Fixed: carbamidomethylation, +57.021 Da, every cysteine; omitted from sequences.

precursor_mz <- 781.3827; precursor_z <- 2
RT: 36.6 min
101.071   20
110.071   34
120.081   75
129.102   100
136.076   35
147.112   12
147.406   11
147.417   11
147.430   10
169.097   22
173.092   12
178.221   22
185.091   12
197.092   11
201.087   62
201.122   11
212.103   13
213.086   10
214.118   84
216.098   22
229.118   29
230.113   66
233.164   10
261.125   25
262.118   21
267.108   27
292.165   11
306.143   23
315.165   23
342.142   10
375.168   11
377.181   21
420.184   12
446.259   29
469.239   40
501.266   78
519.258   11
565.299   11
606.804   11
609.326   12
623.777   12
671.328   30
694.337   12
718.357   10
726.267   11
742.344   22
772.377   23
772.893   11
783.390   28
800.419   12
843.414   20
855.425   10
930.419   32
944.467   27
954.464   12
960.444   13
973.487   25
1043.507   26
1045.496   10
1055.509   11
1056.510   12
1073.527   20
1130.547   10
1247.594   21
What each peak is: 446.259 y4, 609.326 y5, 783.390 y7, 930.419 y8, 1043.507 y9, 1247.594 y11, 214.118 b2, 315.165 b3, 519.258 b5, 201.087 y2-H2O, 197.092 b2-NH3, 772.377 p-H2O++, 306.143 int. TGF, 420.184 int. NTGF, 120.081 Imm-F, 136.076 Imm-Y
Putative peptide: VNTGFLM[Oxidation]SSYKVEA
Match probability: 99%
Not ruled out: nothing close
PTMs: oxidation on M7
Elemental formula: C69H108N16O23S
Mass error: +0.9 ppm
Bond coverage: 7 of 13
Cleavage: one end was not made by the enzyme
Residues the ladder does not order: V1-N2, G4-F5, K11-A14

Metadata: MS/MS on Orbitrap Fusion ETD, fragmentation by HCD. Origin: chemical peptide synthesis.